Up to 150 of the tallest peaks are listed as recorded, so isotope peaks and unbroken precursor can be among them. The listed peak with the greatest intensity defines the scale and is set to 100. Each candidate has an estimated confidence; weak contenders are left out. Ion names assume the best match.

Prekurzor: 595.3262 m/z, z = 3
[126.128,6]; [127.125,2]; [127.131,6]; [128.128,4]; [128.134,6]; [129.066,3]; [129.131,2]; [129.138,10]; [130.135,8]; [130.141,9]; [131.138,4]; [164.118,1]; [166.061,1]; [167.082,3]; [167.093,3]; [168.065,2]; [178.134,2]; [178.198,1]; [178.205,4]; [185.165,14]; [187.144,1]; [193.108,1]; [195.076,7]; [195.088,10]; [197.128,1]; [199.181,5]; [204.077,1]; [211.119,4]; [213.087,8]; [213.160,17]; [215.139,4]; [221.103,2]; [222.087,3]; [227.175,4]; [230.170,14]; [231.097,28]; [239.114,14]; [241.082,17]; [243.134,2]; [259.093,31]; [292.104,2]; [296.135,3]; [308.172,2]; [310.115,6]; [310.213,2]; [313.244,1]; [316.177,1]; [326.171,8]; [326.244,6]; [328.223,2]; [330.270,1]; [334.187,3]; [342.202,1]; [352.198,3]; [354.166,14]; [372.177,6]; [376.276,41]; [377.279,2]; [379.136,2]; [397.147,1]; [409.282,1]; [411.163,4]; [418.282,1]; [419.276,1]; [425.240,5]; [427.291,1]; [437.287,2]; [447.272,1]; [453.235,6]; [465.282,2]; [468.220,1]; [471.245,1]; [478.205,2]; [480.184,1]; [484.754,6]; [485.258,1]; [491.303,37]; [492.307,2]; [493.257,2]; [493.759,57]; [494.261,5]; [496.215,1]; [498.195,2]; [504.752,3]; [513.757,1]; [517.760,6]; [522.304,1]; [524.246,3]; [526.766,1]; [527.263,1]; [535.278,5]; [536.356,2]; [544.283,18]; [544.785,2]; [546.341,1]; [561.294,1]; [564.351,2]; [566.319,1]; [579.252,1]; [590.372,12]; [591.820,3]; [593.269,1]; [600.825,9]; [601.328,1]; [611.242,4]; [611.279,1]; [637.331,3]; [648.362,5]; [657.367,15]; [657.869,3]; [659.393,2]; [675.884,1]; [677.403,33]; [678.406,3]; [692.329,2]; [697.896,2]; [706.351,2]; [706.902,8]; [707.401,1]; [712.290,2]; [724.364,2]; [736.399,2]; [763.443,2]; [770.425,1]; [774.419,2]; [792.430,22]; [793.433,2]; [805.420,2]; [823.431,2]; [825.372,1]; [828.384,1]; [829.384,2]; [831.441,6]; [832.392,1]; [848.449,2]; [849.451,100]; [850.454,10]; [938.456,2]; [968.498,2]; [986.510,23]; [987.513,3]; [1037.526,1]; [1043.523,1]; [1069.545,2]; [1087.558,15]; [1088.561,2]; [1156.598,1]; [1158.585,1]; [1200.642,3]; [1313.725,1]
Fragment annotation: y6 (849.451) | y7++ (493.759) | y1 (376.276) | y2 (491.303) | y4 (677.403) | b2 (259.093) | a2 (231.097) | y7 (986.510) | y5 (792.430) | y8++ (544.283) | internal-IV (213.160) | b2-H2O (241.082) | y8 (1087.558) | y10++ (657.367) | b3-H2O (354.166) | internal-TH (239.114) | whole tag (230.170) | internal-IV-CO (185.165) | y3 (590.372) | y6 iso1 (850.454) | internal-HG (195.088) | reporter ion (129.138) | reporter ion (130.141) | y9++ (600.825) | reporter ion (130.135) | y11++ (706.902) | internal-IVL (326.244) | reporter ion (126.128) | b4-H2O (453.235) | y7-H2O++ (484.754) | reporter ion (128.134) | b3 (372.177) | reporter ion (127.131) | internal-HGD (310.115) | y6-H2O (831.441) | y7++ iso1 (494.261) | y8-H2O++ (535.278) | y10-H2O++ (648.362) | internal-LL-CO (199.181) | internal-TH-CO (211.119) | internal-LT (215.139) | reporter ion (128.128) | internal-THGD (411.163) | internal-LL (227.175) | reporter ion (131.138) | y9 (1200.642) | internal-LTH (352.198) | internal-HG-CO (167.093) | y7 iso1 (987.513) | internal-LTH-H2O (334.187) | y9-H2O++ (591.820) | y10++ iso1 (657.869) | y4 iso1 (678.406) | internal-THG (296.135) | y5 iso1 (793.433) | reporter ion (129.131) | y8 iso1 (1088.561) | y7-H2O (968.498) | internal-TH-H2O (221.103) | y2 iso1 (492.307) | internal-LLT (328.223) | internal-LLT-H2O (310.213) | reporter ion (127.125) | internal-EI (243.134) | y8++ iso1 (544.785) | y8-H2O (1069.545) | y4-H2O (659.393) | internal-LLTH (465.282) | y5-H2O (774.419) | y11-H2O++ (697.896) | y12++ (763.443) | y1 iso1 (377.279) | b4 (471.245) | internal-HGDS (397.147) | b5-H2O (566.319) | internal-LT-CO (187.144) | y10 (1313.725) | y9++ iso1 (601.328) | internal-VLLT (427.291) | internal-LT-H2O (197.128) | internal-EIV (342.202) | y11++ iso1 (707.401) | y7-H2O++ iso1 (485.258)
Best hit: EEIVLLTHGDSVDK[TMT6plex]
Conf.: confident
Chemical formula: C75[13C]4H131N18[15N]O27; Calculated monoisotopic mass: 1782.9566 Da; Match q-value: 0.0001; Source protein: GMP synthase [glutamine-hydrolyzing] (Gmps, Q3THK7); Position in protein: 146-159; Stretches of unproven order: none

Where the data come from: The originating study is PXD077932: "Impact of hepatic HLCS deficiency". Biological source: Mus musculus. Sample conditions: run type: fraction series; material: liver; genotype: Hlcs floxed; time: 24 h fasted; tmt mix: eGFP-injected control and iCre-injected Hlcs liver knockout; fraction: 10. Protein cleavage by trypsin. Which instrument and fragmentation? Orbitrap Fusion Lumos and HCD.